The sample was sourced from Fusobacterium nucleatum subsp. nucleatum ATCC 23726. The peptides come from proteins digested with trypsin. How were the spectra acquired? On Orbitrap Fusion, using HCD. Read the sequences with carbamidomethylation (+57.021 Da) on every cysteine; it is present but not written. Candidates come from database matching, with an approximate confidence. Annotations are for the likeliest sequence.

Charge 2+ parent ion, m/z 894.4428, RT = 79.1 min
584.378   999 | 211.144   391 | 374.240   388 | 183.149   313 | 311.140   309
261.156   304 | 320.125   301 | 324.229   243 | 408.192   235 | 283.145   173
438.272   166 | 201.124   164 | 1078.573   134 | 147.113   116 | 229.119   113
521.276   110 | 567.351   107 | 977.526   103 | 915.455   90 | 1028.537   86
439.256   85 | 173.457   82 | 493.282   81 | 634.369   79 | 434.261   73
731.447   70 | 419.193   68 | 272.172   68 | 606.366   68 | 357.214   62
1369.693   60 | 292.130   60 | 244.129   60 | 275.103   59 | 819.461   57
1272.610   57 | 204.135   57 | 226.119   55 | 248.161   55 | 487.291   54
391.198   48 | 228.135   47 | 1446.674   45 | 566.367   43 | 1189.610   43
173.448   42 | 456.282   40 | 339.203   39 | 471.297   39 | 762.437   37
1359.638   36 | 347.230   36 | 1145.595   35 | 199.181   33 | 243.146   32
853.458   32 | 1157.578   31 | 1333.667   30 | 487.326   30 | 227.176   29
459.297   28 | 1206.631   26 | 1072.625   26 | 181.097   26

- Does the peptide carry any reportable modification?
  The answer is no.

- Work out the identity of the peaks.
  b3 (320.125); y12 (1078.573); y1 (147.113); y11 (977.526); y4 (434.261); b4 (419.193); y14 (1369.693); a3 (292.130); y9 (819.461); y2 (248.161); a4 (391.198); y13-NH3 (1189.610); y8 (762.437); y3 (347.230); y13 (1206.631)

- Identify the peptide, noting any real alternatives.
  DGFVYQTGTGGASLSVTK (0.99)

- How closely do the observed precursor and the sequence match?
  Calculation gives m/z 894.4441, hence an error of -1.5 ppm.

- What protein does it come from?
  Citrate lyase alpha chain (citF, D5RB15), residues 276 to 293.